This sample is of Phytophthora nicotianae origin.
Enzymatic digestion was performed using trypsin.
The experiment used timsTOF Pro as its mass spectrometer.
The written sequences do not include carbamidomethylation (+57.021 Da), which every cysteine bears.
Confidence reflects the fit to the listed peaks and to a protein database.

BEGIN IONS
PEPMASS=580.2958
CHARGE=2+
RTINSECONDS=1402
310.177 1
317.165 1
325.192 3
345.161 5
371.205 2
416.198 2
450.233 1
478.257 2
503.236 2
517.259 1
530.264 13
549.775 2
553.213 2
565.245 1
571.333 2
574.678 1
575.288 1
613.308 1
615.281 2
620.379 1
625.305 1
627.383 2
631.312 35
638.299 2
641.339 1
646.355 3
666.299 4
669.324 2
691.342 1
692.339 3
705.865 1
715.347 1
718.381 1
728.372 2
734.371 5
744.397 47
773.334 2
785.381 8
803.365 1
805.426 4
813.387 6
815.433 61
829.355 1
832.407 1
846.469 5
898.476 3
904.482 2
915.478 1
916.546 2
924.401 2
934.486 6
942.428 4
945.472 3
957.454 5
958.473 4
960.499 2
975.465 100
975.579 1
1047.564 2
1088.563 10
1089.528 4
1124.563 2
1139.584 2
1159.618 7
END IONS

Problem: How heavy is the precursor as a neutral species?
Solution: The value is 1158.577 Da, the product of (m/z − 1.00728) and 2.

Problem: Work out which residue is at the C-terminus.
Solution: It is lysine (K).

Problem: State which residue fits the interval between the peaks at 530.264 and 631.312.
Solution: Here the gap is 101.048, a match for threonine (T) with its residue mass of 101.048.

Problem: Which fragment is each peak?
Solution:
y2 +YK	310.18
y4 +GY	530.26
y5 +T	631.31
y6 +L	744.40
y7 +A	815.43
y8 +C	975.47
b3 +ALC	345.16
b4 +A	416.20
y8-H2O	957.45
b8-H2O	832.41
a3	317.17

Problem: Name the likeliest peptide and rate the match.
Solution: ALCALTGYYK (confidence 99%)

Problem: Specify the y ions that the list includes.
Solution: y2, y4, y5, y6, y7 and y8.

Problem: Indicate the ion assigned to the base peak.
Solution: m/z 975.465 is identified as y8, representing the last 8 residues (CALTGYYK), charge 1+.

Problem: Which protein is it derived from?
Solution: Cytochrome c1 (AM587_10009228, A0A0W8CW94), residues 272 to 281; number of other genes with the same peptide: 3.

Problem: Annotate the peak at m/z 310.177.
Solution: The peak at m/z 310.177 is the ion y2, which here means the last 2 residues (YK), charge 1+.